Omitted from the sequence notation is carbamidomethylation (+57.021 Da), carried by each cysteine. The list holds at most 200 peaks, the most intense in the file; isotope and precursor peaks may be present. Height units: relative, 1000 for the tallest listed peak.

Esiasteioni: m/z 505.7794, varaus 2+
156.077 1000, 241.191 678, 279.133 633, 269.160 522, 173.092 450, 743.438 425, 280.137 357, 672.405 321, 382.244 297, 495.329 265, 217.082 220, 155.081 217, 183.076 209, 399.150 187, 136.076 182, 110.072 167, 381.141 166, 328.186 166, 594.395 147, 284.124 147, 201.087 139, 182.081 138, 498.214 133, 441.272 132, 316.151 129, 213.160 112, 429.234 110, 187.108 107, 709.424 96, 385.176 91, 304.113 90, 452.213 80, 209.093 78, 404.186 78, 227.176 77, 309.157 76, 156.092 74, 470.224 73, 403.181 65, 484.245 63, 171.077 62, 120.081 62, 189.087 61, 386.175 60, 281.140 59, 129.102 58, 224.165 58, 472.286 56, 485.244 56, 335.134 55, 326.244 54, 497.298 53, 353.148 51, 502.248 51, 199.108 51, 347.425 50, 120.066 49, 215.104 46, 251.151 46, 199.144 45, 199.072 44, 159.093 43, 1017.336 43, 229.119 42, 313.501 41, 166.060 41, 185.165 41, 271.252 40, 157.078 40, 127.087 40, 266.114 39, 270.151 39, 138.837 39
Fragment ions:
  156.077 y1 +H
  269.160 y2 +I
  382.244 y3 +I
  495.329 y4 +I
  594.395 y5 +V
  709.424 y6 +D
  201.087 b2 +EA
  251.151 y2-H2O
  183.076 b2-H2O
  284.124 b3-H2O
  399.150 b4-H2O
  498.214 b5-H2O
  173.092 a2
  316.151 int(TDV)
  326.244 int(VII)
  328.186 int(DVI)
  429.234 int(TDVI)
  441.272 int(DVII)
  110.072 H immonium
  157.078 y1 isotope
Likeliest peptide: EATDVIIIH, almost certain, 99%
PTMs: none; Monoisotopic mass: 1009.5444 Da; Share of listed intensity explained: 43%; Bond coverage: 7 of 8; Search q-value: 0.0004; Protein match: Aminopeptidase N (ANPEP, P15144); Location: 115-123; Species: Homo sapiens; Cleavage: one end was not made by the enzyme; Residues whose order the peaks leave open: E1-A2

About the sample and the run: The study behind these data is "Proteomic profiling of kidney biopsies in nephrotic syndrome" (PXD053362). The biological source of the sample is Homo sapiens. The sample: material: laser-microdissected kidney biopsy tissue (FFPE); clinical group: idiopathic nephrotic syndrome. Proteolysis was carried out with trypsin. Acquired on Orbitrap Exploris 480 with HCD.